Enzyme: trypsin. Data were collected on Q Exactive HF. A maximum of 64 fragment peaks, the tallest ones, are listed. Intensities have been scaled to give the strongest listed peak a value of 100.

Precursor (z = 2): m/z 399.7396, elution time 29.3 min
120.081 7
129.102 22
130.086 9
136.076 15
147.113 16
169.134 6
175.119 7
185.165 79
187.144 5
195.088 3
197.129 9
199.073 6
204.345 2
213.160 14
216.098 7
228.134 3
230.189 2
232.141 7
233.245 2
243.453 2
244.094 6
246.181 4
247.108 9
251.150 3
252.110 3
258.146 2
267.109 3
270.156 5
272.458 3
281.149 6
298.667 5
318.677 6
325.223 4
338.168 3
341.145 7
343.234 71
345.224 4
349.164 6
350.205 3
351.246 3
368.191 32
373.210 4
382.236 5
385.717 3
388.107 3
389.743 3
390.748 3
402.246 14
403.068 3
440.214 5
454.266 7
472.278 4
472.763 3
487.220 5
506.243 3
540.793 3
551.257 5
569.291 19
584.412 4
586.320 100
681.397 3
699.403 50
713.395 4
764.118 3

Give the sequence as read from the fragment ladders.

The precursor ion (m/z 399.7396, charge 2+) has a neutral mass of 797.465 Da.

The y ions, taken from the C-terminus, build up from water plus a proton (19.018):
y1 147.113: +128.095 = K
y2 246.181: +99.068 = V
y3 343.234: +97.053 = P
y4 472.278: +129.044 = E
y5 586.320: +114.042 = N
y6 699.403: +113.083 = L/I
Beyond the last y ion, up to the whole peptide (MH+): 99.07 = V

Record: peptide VINEPVK, matched; mass 797.465 Da, calculated. The mass differences alone cannot distinguish L from I.

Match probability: 0.99
Assignments: 147.113: y1; 246.181: y2; 343.234: y3; 472.278: y4; 586.320: y5; 699.403: y6; 350.205: y6++; 213.160: b2; 129.102: y1-H2O; 130.086: y1-NH3; 325.223: y3-H2O; 454.266: y4-H2O; 569.291: y5-NH3; 681.397: y6-H2O; 185.165: a2; 169.134: int(PV-CO); 197.129: int(PV); 216.098: int(NE-CO); 228.134: int(IN); 244.094: int(NE); 341.145: int(NEP); 440.214: int(NEPV)